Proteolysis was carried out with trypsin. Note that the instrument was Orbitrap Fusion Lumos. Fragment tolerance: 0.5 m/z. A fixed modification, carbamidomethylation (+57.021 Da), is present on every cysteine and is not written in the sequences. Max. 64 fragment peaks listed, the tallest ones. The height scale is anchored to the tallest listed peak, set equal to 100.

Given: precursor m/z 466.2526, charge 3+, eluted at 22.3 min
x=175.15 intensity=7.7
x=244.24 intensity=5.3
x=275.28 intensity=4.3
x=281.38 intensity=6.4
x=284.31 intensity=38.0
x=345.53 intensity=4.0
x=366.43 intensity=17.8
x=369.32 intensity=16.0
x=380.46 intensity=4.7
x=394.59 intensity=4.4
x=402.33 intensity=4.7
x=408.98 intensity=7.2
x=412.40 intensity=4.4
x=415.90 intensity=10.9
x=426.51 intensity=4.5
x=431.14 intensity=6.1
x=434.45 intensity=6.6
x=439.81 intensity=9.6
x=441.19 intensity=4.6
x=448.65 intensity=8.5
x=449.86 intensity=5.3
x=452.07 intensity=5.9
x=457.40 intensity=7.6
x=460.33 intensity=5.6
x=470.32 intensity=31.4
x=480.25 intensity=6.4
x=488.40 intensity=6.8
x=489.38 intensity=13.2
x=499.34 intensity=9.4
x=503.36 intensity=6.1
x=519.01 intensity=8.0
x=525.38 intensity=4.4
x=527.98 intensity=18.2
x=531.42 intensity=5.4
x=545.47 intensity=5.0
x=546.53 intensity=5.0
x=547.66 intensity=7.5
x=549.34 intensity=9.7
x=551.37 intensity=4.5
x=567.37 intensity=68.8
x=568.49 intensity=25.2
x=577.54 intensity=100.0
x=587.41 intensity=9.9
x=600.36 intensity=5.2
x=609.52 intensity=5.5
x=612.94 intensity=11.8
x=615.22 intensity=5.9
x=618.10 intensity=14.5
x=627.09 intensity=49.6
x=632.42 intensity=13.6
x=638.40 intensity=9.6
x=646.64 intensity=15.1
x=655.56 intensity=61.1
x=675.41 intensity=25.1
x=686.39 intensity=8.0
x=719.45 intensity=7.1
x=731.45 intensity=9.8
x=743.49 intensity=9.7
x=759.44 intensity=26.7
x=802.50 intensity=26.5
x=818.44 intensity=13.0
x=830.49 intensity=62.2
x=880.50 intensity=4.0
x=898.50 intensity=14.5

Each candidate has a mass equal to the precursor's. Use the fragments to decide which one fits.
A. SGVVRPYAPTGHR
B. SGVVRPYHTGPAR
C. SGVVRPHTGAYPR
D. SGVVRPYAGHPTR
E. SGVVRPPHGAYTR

A, namely SGVVRPYAPTGHR.

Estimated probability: 99%
Peak labels:
175.15  y1
369.32  y3
470.32  y4
567.37  y5
284.31  y5++
638.40  y6
898.50  y8
527.98  y9++
577.54  y10++
627.09  y11++
655.56  y12++
244.24  b3
499.34  b5
759.44  b7
380.46  b7++
830.49  b8
415.90  b8++
549.34  y5-H2O
880.50  y8-H2O
618.10  y11-H2O++
646.64  y12-H2O++
568.49  y5 iso1